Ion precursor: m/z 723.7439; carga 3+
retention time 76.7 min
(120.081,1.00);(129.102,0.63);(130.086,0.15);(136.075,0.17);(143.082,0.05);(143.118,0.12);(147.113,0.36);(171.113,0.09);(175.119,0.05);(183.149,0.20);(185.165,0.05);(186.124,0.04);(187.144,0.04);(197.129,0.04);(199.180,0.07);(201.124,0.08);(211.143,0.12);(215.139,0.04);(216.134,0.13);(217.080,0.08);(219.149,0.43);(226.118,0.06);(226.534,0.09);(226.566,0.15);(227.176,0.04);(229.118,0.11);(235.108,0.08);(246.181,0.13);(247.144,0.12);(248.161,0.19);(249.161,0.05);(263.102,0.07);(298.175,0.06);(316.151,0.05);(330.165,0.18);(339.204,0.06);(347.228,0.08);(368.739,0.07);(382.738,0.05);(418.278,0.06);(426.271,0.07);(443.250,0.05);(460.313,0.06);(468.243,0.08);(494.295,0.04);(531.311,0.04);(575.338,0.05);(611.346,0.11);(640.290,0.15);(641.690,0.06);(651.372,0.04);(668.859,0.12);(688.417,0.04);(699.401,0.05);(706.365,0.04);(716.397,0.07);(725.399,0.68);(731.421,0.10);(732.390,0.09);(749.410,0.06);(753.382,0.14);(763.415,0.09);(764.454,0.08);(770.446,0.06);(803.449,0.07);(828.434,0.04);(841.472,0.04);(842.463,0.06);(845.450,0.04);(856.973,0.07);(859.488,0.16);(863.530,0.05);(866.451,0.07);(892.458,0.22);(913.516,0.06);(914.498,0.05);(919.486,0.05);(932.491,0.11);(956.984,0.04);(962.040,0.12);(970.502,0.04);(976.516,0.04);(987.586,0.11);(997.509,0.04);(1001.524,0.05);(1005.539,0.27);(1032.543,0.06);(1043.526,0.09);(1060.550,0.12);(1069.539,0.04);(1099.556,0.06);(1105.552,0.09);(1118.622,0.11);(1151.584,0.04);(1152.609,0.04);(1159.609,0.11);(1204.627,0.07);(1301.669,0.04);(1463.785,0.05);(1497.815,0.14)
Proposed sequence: FVPLSKPQIVQEDIDIVTK
Reliability: very strong, 99%
Formula: C100H165N23O30 | Error: +0.3 ppm | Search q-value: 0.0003 | Order not fixed by the main ion series: F1-V2, S5-K6, P7-I9
Matched peaks:
m/z 147.113: y1
m/z 248.161: y2
m/z 347.228: y3
m/z 460.313: y4
m/z 575.338: y5
m/z 688.417: y6
m/z 803.449: y7
m/z 932.491: y8
m/z 1060.550: y9
m/z 1159.609: y10
m/z 1497.815: y13
m/z 749.410: y13^2+
m/z 856.973: y15^2+
m/z 913.516: y16^2+
m/z 962.040: y17^2+
m/z 247.144: b2
m/z 129.102: y1-H2O
m/z 130.086: y1-NH3
m/z 1043.526: y9-NH3
m/z 1463.785: b13-H2O
m/z 732.390: b13-H2O^2+
m/z 219.149: a2
m/z 298.175: int PLS
m/z 339.204: int PQI
m/z 426.271: int PLSK
m/z 120.081: imm. F

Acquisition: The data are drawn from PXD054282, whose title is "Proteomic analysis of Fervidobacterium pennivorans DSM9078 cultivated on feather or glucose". Organism: Fervidobacterium pennivorans DSM 9078. The sample: strain: DSM 9078; genome: CP003260. Digestion was done with trypsin. Data were collected on Orbitrap Exploris 480.